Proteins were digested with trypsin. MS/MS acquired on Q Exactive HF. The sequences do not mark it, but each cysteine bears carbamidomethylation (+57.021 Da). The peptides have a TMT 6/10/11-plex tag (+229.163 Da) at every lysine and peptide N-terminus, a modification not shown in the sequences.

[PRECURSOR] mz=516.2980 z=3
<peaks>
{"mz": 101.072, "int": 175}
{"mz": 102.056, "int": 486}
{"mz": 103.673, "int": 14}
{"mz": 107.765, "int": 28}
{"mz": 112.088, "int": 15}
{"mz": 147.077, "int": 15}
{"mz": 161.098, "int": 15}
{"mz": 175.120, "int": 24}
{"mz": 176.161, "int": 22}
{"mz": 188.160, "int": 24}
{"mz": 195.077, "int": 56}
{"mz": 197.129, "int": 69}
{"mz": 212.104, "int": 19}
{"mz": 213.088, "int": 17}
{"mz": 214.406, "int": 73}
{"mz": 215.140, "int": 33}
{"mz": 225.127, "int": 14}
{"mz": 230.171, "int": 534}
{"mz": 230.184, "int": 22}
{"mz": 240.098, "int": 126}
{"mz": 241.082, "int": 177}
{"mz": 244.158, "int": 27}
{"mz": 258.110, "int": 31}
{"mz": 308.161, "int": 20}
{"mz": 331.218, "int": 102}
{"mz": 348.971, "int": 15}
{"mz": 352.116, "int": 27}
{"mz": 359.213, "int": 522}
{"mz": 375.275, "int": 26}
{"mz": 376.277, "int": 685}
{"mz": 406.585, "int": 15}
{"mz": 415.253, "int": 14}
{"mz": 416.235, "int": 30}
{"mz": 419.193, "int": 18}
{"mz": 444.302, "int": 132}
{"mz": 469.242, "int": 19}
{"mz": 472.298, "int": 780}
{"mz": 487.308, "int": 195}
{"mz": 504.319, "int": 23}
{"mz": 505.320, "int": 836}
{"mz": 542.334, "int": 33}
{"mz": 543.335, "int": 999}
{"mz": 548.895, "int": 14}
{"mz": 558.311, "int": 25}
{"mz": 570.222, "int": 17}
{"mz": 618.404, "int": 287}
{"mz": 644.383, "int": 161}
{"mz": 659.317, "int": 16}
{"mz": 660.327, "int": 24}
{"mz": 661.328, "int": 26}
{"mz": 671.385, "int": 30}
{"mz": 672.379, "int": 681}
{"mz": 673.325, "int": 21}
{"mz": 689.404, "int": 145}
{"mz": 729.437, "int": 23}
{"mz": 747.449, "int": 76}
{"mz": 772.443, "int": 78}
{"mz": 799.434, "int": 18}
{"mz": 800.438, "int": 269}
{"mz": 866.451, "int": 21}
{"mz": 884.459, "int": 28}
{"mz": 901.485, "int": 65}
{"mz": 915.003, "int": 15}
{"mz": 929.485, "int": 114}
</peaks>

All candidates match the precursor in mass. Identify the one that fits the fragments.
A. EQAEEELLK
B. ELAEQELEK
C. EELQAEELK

B, peptide ELAEQELEK. Matching b and y ions: 3 for A, 10 for B and 6 for C.

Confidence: 0.99
Annotation:
- 376.277: y1
- 505.320: y2
- 618.404: y3
- 747.449: y4
- 359.213: b1
- 472.298: b2
- 543.335: b3
- 672.379: b4
- 800.438: b5
- 929.485: b6
- 487.308: y2-H2O
- 244.158: y2-H2O^2
- 729.437: y4-H2O
- 331.218: a1
- 444.302: a2
- 644.383: a4
- 772.443: a5
- 901.485: a6
- 240.098: int EQ-H2O
- 258.110: int EQ
- 101.072: imm. Q
- 102.056: imm. E
- 230.171: cleaved tag